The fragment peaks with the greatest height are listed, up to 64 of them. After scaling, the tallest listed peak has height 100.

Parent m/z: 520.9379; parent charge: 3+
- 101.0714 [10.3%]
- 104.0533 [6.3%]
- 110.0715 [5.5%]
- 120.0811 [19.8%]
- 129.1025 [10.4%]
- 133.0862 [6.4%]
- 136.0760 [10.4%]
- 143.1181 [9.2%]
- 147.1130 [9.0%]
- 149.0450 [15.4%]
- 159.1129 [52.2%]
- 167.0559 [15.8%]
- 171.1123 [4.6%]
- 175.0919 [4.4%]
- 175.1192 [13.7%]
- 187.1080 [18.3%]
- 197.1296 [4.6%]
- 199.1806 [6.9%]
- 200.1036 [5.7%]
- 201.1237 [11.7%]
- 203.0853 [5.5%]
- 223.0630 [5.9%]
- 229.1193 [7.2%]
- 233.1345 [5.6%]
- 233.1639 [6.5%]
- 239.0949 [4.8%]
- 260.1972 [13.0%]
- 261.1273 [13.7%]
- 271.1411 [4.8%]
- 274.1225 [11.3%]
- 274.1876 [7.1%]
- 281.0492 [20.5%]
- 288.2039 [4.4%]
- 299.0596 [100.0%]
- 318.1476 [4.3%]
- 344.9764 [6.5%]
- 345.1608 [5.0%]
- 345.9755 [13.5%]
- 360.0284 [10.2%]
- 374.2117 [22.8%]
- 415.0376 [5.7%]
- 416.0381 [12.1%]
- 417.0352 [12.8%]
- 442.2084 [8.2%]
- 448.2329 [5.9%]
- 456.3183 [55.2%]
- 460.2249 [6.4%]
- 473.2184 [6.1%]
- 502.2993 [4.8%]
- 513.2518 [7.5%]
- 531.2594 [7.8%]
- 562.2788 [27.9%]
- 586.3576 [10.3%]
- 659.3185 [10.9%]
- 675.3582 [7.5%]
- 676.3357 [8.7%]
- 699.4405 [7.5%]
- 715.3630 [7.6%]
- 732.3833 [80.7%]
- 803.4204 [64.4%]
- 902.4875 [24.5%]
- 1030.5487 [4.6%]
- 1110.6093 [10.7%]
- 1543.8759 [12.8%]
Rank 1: SVMAAAQVAGLNC[Carbamidomethyl]LR 99%
Molecular formula: C64H113N21O20S2; Precursor mass error: +0.4 ppm; Intensity explained: 43%; Cleavages seen: 12 of 14; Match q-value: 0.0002; Source protein: Heat shock 70 kDa protein 4L (Hspa4l, P48722); Position in protein: 155-169; Organism: Mus musculus; Precursor neutral mass: 1559.792 Da
Assignments:
- 101.0714 [10.3%] = Q immonium
- 104.0533 [6.3%] = M immonium
- 110.0715 [5.5%] = ?
- 120.0811 [19.8%] = ?
- 129.1025 [10.4%] = ?
- 133.0862 [6.4%] = ?
- 136.0760 [10.4%] = ?
- 143.1181 [9.2%] = ?
- 147.1130 [9.0%] = ?
- 149.0450 [15.4%] = ?
- 159.1129 [52.2%] = a2
- 167.0559 [15.8%] = ?
- 171.1123 [4.6%] = ?
- 175.0919 [4.4%] = ?
- 175.1192 [13.7%] = y1
- 187.1080 [18.3%] = b2
- 197.1296 [4.6%] = ?
- 199.1806 [6.9%] = ?
- 200.1036 [5.7%] = ?
- 201.1237 [11.7%] = ?
- 203.0853 [5.5%] = ?
- 223.0630 [5.9%] = ?
- 229.1193 [7.2%] = ?
- 233.1345 [5.6%] = ?
- 233.1639 [6.5%] = ?
- 239.0949 [4.8%] = ?
- 260.1972 [13.0%] = ?
- 261.1273 [13.7%] = ?
- 271.1411 [4.8%] = internal-AAQ
- 274.1225 [11.3%] = internal-MAA
- 274.1876 [7.1%] = ?
- 281.0492 [20.5%] = ?
- 288.2039 [4.4%] = y2
- 299.0596 [100.0%] = ?
- 318.1476 [4.3%] = b3
- 344.9764 [6.5%] = ?
- 345.1608 [5.0%] = internal-MAAA
- 345.9755 [13.5%] = ?
- 360.0284 [10.2%] = ?
- 374.2117 [22.8%] = ?
- 415.0376 [5.7%] = ?
- 416.0381 [12.1%] = ?
- 417.0352 [12.8%] = ?
- 442.2084 [8.2%] = b5-H2O
- 448.2329 [5.9%] = y3
- 456.3183 [55.2%] = ?
- 460.2249 [6.4%] = b5
- 473.2184 [6.1%] = ?
- 502.2993 [4.8%] = ?
- 513.2518 [7.5%] = b6-H2O
- 531.2594 [7.8%] = b6
- 562.2788 [27.9%] = y4
- 586.3576 [10.3%] = ?
- 659.3185 [10.9%] = b7
- 675.3582 [7.5%] = y5
- 676.3357 [8.7%] = ?
- 699.4405 [7.5%] = ?
- 715.3630 [7.6%] = y6-NH3
- 732.3833 [80.7%] = y6
- 803.4204 [64.4%] = y7
- 902.4875 [24.5%] = y8
- 1030.5487 [4.6%] = y9
- 1110.6093 [10.7%] = ?
- 1543.8759 [12.8%] = ?

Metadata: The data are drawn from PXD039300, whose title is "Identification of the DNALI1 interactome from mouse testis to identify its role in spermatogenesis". Taxonomy: Mus musculus. Testis lysate immunoprecipitated with anti-DNALI1 antibody and protein A/G beads; eluates acetone-precipitated, trypsin-digested; nanoLC on C18 PepMap 25 cm column, 53 min gradient, Orbitrap Fusion, HCD data-dependent acquisition. Experimental condition: material: testis; genotype: Dnali1 knockout; treatment: anti-DNALI1 immunoprecipitation; extract: anti-DNALI1 immunoprecipitate; method: Orbitrap Fusion HCD DDA. The peptides come from proteins digested with trypsin. Fragment peaks have been charge-reduced to 1+ wherever their charge could be determined.